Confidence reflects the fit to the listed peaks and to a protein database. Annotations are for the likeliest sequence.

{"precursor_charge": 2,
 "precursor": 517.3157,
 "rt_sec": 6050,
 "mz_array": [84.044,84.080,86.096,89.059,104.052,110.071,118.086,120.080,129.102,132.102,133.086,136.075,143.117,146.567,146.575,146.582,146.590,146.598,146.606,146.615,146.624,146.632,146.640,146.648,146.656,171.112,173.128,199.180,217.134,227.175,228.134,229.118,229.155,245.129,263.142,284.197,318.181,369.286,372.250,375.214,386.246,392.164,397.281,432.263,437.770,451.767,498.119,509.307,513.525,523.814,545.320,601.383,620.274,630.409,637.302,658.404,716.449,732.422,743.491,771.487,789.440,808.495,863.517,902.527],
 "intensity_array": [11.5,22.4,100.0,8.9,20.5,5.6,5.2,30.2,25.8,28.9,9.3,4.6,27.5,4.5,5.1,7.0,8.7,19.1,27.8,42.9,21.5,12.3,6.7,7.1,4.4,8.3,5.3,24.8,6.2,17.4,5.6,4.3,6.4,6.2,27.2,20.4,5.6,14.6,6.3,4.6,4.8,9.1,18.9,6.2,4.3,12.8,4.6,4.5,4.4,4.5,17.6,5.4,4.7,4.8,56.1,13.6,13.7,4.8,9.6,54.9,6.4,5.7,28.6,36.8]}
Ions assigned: 132.102 y(1), 263.142 y(2), 716.449 y(6), 863.517 y(7), 432.263 y(7)^2+, 171.112 b(2), 318.181 b(3), 545.320 b(5), 658.404 b(6), 771.487 b(7), 386.246 b(7)^2+, 902.527 b(8), 451.767 b(8)^2+, 143.117 a(2), 630.409 a(6), 743.491 a(7), 199.180 internal-II-28, 227.175 internal-II, 375.214 internal-FAR, 86.096 immonium L/I, 104.052 immonium M, 120.080 immonium F
Candidate: GLFARIIMI (prob. 99%)
Theoretical neutral mass: 1032.6154 Da
Error: +1.4 ppm
Cleavages seen: 6 of 8
Precursor neutral mass: 1032.617 Da
Order not shown by the fragments: G1-L2, A4-R5

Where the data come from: The origin of the sample is Homo sapiens. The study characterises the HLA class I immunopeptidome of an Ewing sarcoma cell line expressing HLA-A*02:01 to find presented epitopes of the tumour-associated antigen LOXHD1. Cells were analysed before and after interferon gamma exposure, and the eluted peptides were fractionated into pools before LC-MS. Recorded for this sample: run type: fraction series; strain: SK-N-MC expressing HLA-A*02:01; material: cells; health: Ewing sarcoma; treatment: interferon gamma; dose: 100 IU/mL; time: 24 h; extract: HLA class I peptides (bb7.2 immunoprecipitation); fraction: 8. Sample preparation did not include digestion with a protease. Instrument used: Orbitrap Fusion. Fragmentation used: HCD.